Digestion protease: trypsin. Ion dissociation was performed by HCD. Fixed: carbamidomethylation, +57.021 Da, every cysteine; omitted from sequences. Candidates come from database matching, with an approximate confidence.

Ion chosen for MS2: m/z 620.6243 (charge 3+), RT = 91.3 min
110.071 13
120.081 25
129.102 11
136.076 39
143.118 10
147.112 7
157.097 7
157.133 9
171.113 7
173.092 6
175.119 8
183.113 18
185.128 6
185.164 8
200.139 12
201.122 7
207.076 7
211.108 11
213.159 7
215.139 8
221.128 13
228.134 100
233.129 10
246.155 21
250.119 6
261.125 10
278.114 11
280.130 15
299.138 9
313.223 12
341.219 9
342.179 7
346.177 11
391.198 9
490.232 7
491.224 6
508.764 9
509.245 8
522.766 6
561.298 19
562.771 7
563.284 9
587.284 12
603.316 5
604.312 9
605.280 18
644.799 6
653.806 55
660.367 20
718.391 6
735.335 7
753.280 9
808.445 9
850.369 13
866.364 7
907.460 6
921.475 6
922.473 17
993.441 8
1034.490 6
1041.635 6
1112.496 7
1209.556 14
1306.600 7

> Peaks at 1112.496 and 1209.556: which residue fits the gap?
Gap of 97.060 observed, consistent with residue mass 97.053 for proline (P).

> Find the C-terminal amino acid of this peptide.
It is aspartate (D).

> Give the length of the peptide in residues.
Residue count: 15.

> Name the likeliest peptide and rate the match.
LNYYPPFVLHESHED
Confidence in the match: almost certain, 99%

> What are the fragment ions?
110.071 imm. H, 120.081 imm. F, 136.076 imm. Y, 185.164 internal VL-CO, 200.139 a2, 211.108 b2-NH3, 213.159 internal VL, 228.134 b2, 233.129 internal YP-CO, 250.119 internal NY-CO, 261.125 internal YP, 278.114 internal NY, 342.179 internal PPF, 391.198 b3, 605.280 y10 2+, 644.799 y11-H2O 2+, 653.806 y11 2+, 735.335 y12 2+, 753.280 y6, 866.364 y7, 1112.496 y9, 1209.556 y10, 1306.600 y11